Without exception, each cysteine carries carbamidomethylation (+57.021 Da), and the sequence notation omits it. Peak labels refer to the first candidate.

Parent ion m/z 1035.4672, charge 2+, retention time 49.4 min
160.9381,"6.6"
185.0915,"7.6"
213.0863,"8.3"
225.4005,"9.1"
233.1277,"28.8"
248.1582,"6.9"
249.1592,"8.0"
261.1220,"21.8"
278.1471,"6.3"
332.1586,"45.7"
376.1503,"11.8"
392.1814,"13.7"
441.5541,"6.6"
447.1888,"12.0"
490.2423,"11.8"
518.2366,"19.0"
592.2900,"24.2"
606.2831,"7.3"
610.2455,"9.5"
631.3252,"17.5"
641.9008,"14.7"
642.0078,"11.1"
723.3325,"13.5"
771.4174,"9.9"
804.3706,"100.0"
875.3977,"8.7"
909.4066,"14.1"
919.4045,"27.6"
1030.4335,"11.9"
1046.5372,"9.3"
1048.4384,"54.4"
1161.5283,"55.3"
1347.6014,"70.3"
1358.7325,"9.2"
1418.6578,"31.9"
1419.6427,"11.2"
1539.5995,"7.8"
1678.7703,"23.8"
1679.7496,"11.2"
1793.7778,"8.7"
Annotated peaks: y2 (248.1582), y5 (592.2900), y7 (804.3706), y8 (919.4045), y9 (1048.4384), y10 (1161.5283), y11 (1347.6014), y12 (1418.6578), y14 (1678.7703), y15 (1793.7778), b3 (392.1814), b6 (723.3325), b7 (909.4066), y9-18 (1030.4335), a2 (249.1592), DP-28 internal (185.0915), DP internal (213.0863), PY-28 internal (233.1277), PY internal (261.1220), PYA internal (332.1586), YDP internal (376.1503), DPYA internal (447.1888), PYAW internal (518.2366), PYAWL internal (631.3252)
Proposed peptide: IYDPYAWLEDPDSEQTK
ID confidence: 99%
Close rivals: none close
Modified residues: none; Calculated mass: 2068.9266 Da; Precursor mass error: -3.2 ppm; Matched intensity: 81%; Cleavages seen: 10 of 16; Order not fixed by the main ion series: I1-Y2, P4-Y5, P11-D12, S13-Q15, T16-K17

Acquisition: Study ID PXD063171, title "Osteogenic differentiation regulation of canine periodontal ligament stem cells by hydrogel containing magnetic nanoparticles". The sample was obtained from Canis lupus lupus. For digestion, trypsin was used. Spectrometer: Q Exactive.